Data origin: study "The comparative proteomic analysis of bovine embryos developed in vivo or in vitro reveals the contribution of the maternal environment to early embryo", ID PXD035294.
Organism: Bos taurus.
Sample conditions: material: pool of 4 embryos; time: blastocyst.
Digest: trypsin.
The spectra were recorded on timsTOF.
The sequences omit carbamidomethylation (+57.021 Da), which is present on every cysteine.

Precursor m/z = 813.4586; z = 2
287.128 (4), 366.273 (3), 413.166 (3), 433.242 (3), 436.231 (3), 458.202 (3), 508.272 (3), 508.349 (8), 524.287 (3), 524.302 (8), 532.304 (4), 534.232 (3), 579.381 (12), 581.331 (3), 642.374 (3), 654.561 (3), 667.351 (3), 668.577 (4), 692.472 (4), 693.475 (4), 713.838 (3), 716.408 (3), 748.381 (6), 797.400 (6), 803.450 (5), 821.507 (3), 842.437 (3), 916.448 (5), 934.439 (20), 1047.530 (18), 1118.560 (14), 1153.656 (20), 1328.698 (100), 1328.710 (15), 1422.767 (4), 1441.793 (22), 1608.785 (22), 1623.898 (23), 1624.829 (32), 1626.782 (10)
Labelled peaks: y4+ = 433.242, y5+ +V = 532.304, y7+ +TD = 748.381, y9+ +EG = 934.439, y10+ +L = 1047.530, y11+ +A = 1118.560, y13+ +PL = 1328.710, y14+ +L = 1441.793, b5+ = 508.349, b6+ +A = 579.381, b7+ +L = 692.472, b8+ +E = 821.507, y9-H2O+ = 916.448, int PLALEG = 581.331
Putative IDs: {"ALLPLALEGTDVGQTK": "almost certain"}
Theoretical neutral mass: 1624.9036 Da
Precursor mass error: -0.6 ppm
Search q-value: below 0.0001
Protein match: Protein unc-45 homolog A (UNC45A, A0AAA9T3T4)
Residues: 838-853
Protein's organism: Bos taurus
Precursor neutral mass: 1624.903 Da
Order not shown by the fragments: A1-L2, P4-L5, T10-D11, G13-K16